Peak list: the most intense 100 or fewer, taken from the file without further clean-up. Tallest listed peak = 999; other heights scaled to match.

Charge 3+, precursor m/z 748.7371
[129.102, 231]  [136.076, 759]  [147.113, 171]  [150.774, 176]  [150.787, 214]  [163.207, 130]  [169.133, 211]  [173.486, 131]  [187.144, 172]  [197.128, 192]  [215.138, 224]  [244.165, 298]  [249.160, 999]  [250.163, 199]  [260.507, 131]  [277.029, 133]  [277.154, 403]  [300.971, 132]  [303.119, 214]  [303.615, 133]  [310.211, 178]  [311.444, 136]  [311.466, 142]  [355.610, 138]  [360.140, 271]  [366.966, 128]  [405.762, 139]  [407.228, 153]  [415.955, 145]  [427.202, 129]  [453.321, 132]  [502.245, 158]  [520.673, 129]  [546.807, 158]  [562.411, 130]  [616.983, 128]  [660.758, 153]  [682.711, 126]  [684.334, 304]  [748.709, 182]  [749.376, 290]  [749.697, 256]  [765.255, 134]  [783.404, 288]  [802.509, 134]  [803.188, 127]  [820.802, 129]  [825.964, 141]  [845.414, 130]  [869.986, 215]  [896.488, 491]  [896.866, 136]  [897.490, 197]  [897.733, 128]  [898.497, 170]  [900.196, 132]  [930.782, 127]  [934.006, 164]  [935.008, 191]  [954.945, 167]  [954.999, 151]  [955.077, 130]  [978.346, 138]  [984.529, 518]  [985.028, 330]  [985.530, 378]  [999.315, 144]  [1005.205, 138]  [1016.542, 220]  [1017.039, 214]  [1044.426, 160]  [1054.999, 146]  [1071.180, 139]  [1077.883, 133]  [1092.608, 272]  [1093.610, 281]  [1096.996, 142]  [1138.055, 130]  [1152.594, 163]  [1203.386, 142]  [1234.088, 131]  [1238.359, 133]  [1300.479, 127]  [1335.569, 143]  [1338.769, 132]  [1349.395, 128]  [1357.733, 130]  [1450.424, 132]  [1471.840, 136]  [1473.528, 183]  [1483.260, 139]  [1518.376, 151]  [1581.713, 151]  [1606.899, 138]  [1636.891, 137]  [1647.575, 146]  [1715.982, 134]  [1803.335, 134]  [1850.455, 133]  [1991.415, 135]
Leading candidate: YLTEEIFKQPVIVYNYPK (prob. 99%)
Formula: C109H162N22O29
Matched intensity: 39%
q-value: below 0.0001
Protein match: asparagine--tRNA ligase (CHLRE_03g193800v5, A0A2K3DYJ4)
Residues: 378-395
Assigned peaks: 147.113 y1, 244.165 y2, 407.228 y3, 684.334 y5, 783.404 y6, 896.488 y7, 1092.608 y9, 546.807 y9^2+, 934.006 y15^2+, 984.529 y16^2+, 277.154 b2, 1152.594 b9, 129.102 y1-H2O, 249.160 a2, 310.211 internal PVI, 360.140 internal TEE, 136.076 imm. Y, 250.163 a2 iso1, 897.490 y7 iso1, 898.497 y7 iso2, 985.028 y16^2+ iso1, 985.530 y16^2+ iso2, 1093.610 y9 iso1

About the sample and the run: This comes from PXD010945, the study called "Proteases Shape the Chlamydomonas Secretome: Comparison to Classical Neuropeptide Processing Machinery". The sample analysed here came from Chlamydomonas reinhardtii. Experimental condition: material: soluble secretome of mating gametes; extract: SDS-PAGE gel slice, tryptic digest. The enzyme used for digestion was trypsin. Acquisition instrument: Orbitrap Fusion.